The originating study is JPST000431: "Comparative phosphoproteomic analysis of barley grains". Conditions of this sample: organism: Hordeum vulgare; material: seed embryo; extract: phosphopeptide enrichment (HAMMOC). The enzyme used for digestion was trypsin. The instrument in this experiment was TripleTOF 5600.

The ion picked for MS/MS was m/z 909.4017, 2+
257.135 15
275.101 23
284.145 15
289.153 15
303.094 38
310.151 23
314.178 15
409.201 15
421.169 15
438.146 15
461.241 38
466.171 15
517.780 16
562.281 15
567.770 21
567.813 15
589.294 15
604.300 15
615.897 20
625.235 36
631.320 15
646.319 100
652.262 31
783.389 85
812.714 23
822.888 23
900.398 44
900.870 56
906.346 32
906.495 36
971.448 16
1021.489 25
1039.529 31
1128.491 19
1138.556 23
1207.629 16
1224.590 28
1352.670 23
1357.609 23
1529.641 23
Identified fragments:
a2	275.101
int(EYQ)	421.169
y4	461.241
b3	466.171
y5	589.294
y6	646.319
y7	783.389
y14(2+)	822.888
precursor-H2O(2+)	900.398
y9-H2O	1021.489
y11	1224.590
b13	1529.641
Peptide: (ac)-MEYQGQQQHGQATNR
Conf.: high
Other possibilities: -
PTMs: acetylation on the N-terminus
Chemical formula: C73H112N26O27S
Mass error: -1.2 ppm
Matched intensity: 41%
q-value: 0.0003
Stretches of unproven order: E2-Y3, G5-Q8, A12-T13, N14-R15